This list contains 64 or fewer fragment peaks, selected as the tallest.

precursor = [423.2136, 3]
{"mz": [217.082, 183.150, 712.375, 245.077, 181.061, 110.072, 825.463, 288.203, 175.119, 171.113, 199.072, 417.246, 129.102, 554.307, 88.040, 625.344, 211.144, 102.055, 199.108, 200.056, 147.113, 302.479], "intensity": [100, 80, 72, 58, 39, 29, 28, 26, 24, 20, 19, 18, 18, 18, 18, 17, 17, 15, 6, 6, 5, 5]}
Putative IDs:
  DETPLSAHELR	very high
PTMs: none
Error: -1.1 ppm
Explained intensity: 85%
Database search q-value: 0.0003
Neutral mass: 1266.619 Da
Peak assignments: 88.040 -> a1, 102.055 -> imm(E), 110.072 -> imm(H), 171.113 -> internal-TP-CO, 175.119 -> y1, 183.150 -> internal-PL-CO, 199.108 -> internal-TP, 211.144 -> internal-PL, 217.082 -> a2, 245.077 -> b2, 288.203 -> y2, 417.246 -> y3, 554.307 -> y4, 625.344 -> y5, 712.375 -> y6, 825.463 -> y7

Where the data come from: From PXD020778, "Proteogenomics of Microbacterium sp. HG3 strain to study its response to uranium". The sample comes from Microbacterium sp. The sample: strain: HG3. Cleavage enzyme: trypsin. Source instrument: Q Exactive HF.